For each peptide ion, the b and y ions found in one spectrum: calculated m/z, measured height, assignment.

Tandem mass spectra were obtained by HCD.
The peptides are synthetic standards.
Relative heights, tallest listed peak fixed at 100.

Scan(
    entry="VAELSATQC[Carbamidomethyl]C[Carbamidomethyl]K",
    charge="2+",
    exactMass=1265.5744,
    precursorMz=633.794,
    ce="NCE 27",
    mzs=np.array([147.11, 171.11, 300.16, 307.14, 348.64, 413.24, 427.68, 467.17, 484.22, 500.27, 548.74, 571.31, 584.26, 595.23, 672.36, 696.28, 767.32, 800.41, 854.35, 960.45, 967.43, 1096.48, 1120.48, 1167.51]),
    intensities=np.array([4.0, 47.3, 58.9, 6.2, 0.7, 11.9, 3.4, 15.9, 6.4, 4.5, 6.8, 2.8, 4.0, 12.7, 0.8, 36.2, 37.8, 1.0, 100.0, 0.3, 36.7, 24.7, 0.6, 9.4]),
    ann=["y1", "b2", "b3", "y2", "y5++", "b4", "y7++", "y3", "y8++", "b5", "y9++", "b6", "y10++", "y4", "b7", "y5", "y6", "b8", "y7", "b9", "y8", "y9", "b10", "y10"]
)

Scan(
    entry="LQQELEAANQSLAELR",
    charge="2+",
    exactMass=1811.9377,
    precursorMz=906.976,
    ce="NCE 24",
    mzs=np.array([175.12, 242.15, 288.20, 370.21, 417.25, 488.28, 499.25, 536.79, 601.31, 601.37, 612.34, 657.85, 688.40, 722.38, 741.38, 786.40, 812.41, 816.46, 850.43, 883.45, 930.50, 997.49, 1001.54, 1072.57, 1125.55, 1201.62, 1212.59, 1314.70, 1325.67, 1396.71, 1443.74, 1525.75, 1571.80, 1638.83]),
    intensities=np.array([15.8, 44.8, 26.0, 25.5, 25.2, 36.3, 38.8, 0.6, 0.9, 14.0, 28.4, 2.7, 37.8, 0.6, 26.2, 35.4, 22.5, 24.0, 6.5, 17.2, 69.4, 5.4, 81.8, 100.0, 8.8, 89.1, 3.7, 45.4, 3.4, 3.4, 28.9, 2.8, 26.6, 1.9]),
    ann=["y1", "b2", "y2", "b3", "y3", "y4", "b4", "y10++", "y11++", "y5", "b5", "y12++", "y6", "y13++", "b6", "y14++", "b7", "y7", "y15++", "b8", "y8", "b9", "y9", "y10", "b10", "y11", "b11", "y12", "b12", "b13", "y13", "b14", "y14", "b15"]
)

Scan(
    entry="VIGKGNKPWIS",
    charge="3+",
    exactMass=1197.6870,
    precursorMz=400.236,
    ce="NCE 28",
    mzs=np.array([106.05, 213.16, 219.13, 270.18, 285.17, 397.75, 398.28, 401.22, 405.21, 465.26, 490.79, 493.77, 502.27, 547.33, 550.32, 569.34, 630.36, 744.40, 801.43, 929.52, 986.54]),
    intensities=np.array([35.6, 22.6, 17.4, 0.7, 0.5, 0.4, 0.7, 1.3, 1.2, 19.5, 2.0, 100.0, 18.5, 0.4, 66.3, 0.4, 3.4, 2.3, 22.9, 1.6, 3.7]),
    ann=["y1", "b2", "y2", "b3", "b6++", "b8++", "b4", "y7++", "y3", "y8++", "b9++", "y9++", "y4", "b10++", "y10++", "b6", "y5", "y6", "y7", "y8", "y9"]
)

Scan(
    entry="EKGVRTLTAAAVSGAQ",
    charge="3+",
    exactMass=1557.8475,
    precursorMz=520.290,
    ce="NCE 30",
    mzs=np.array([147.08, 218.11, 258.14, 275.14, 315.17, 362.17, 414.23, 461.24, 478.78, 514.30, 549.82, 599.35, 642.87, 671.38, 671.38, 706.90, 784.47, 885.52, 956.55, 1027.59, 1098.63, 1197.69]),
    intensities=np.array([100.0, 17.0, 2.7, 4.9, 4.0, 6.3, 1.3, 0.8, 3.8, 27.7, 76.1, 24.5, 8.7, 15.9, 15.9, 6.9, 2.3, 1.4, 2.8, 5.5, 18.5, 1.7]),
    ann=["y1", "y2", "b2", "y3", "b3", "y4", "b4", "y5", "b9++", "b10++", "b11++", "b12++", "b13++", "b14++", "b6", "b15++", "b7", "b8", "b9", "b10", "b11", "b12"]
)

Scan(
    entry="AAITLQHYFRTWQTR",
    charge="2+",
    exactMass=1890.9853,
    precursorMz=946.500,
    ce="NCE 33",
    mzs=np.array([175.12, 357.21, 404.23, 470.30, 590.30, 735.41, 875.46, 1717.88]),
    intensities=np.array([100.0, 52.1, 24.9, 29.2, 23.2, 30.0, 24.2, 29.1]),
    ann=["y1", "b4", "y3", "b5", "y4", "b7", "y13++", "b14"]
)

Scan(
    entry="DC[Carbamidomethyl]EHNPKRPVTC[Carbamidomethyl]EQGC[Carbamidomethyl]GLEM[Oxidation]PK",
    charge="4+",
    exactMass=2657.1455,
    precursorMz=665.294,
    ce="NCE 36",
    mzs=np.array([147.11, 244.17, 276.06, 317.17, 391.20, 425.69, 498.89, 519.23, 520.24, 541.90, 542.17, 584.59, 603.60, 617.29, 633.33, 656.21, 667.82, 668.32, 690.35, 747.83, 812.35, 850.38, 876.38, 904.89, 907.40, 1013.42, 1037.46]),
    intensities=np.array([50.6, 86.3, 21.4, 5.7, 25.3, 12.1, 9.7, 14.2, 67.9, 27.9, 28.7, 14.2, 8.7, 19.8, 27.3, 52.9, 21.1, 11.9, 100.0, 38.6, 60.8, 23.8, 16.8, 24.3, 39.9, 7.8, 9.8]),
    ann=["y1", "y2", "b2", "y5++", "y3", "y7++", "b12+++", "b8++", "y4", "b13+++", "b4", "b14+++", "b15+++", "b10++", "y5", "b5", "b11++", "y17+++", "y6", "b12++", "b13++", "y7", "b14++", "b15++", "y8", "b17++", "b8"]
)